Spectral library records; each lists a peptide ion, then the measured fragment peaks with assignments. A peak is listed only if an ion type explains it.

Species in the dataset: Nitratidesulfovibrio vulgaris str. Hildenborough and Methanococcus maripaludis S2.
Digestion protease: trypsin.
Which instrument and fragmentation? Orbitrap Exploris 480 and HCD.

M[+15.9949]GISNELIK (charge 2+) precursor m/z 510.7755
104.054(3) (imm(M)),
129.102(14) (y1-H2O),
130.086(13) (y1-NH3),
141.066(3) (b2-CH4SO),
147.113(32) (y1),
177.070(10) (a2),
205.064(22) (b2),
254.150(10) (b3-CH4SO),
260.197(16) (y2),
290.154(7) (a3),
318.148(28) (b3),
331.126(11) (internal-SNE),
357.180(3) (internal-NEL),
373.281(9) (y3),
444.211(15) (internal-ISNE),
478.775(89) (precursor-CH4SO++),
502.261(16) (precursor-NH3++),
584.272(14) (b6-CH4SO),
616.363(11) (y5),
631.236(7) (b6-NH3),
648.270(4) (b6),
697.351(13) (b7-CH4SO),
703.400(100) (y6),
744.319(3) (b7-NH3),
761.358(3) (b7),
810.434(5) (b8-CH4SO),
816.482(18) (y7),
873.508(29) (y8)
Assignment confidence: 0.99

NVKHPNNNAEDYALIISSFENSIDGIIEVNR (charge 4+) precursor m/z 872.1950
120.081(40) (imm(F)),
136.076(12) (imm(Y)),
175.120(13) (y1),
289.162(23) (y2),
388.231(23) (y3),
517.273(48) (y4),
617.292(13) (b11++),
630.358(72) (y5),
698.819(13) (b12++),
699.315(13) (b12++ isotope),
734.338(48) (b13++),
734.836(52) (b13++ isotope),
790.877(74) (b14++),
791.377(92) (b14++ isotope),
800.465(52) (y7),
838.916(12) (b15-NH3++),
840.427(13) (y15++),
847.422(55) (b15++),
847.922(80) (b15++ isotope),
903.961(19) (b16++),
904.461(25) (b16++ isotope),
915.492(100) (y8),
1028.570(20) (y9),
1115.600(12) (y10),
1229.659(15) (y11)
Assignment confidence: 0.99

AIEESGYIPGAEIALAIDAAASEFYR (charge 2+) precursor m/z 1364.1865
136.076(6) (imm(Y)),
157.134(8) (a2),
175.120(7) (y1),
185.129(9) (b2),
259.093(8) (internal-EE),
308.125(10) (internal-SGY),
314.172(9) (b3),
346.126(7) (internal-EES),
355.162(11) (internal-PGAE),
372.179(7) (internal-IEE),
421.212(7) (internal-SGYI),
437.168(7) (internal-ESGY),
443.215(14) (b4),
468.247(11) (internal-PGAEI),
485.253(10) (y3),
539.287(12) (internal-PGAEIA),
569.257(10) (b6-H2O),
587.267(22) (b6),
701.329(15) (y5),
722.338(36) (a7),
732.323(32) (b7-H2O),
750.333(100) (b7),
772.366(18) (y6),
835.423(13) (a8),
843.403(12) (y7),
845.407(13) (b8-H2O),
863.418(36) (b8),
914.441(34) (y8),
932.980(16) (y18++),
989.521(7) (y19++),
1029.468(33) (y9),
1142.552(22) (y10),
1213.590(32) (y11),
1326.676(16) (y12),
1397.713(19) (y13),
1510.796(8) (y14),
1639.845(6) (y15),
1864.954(36) (y18)
Assignment confidence: 0.99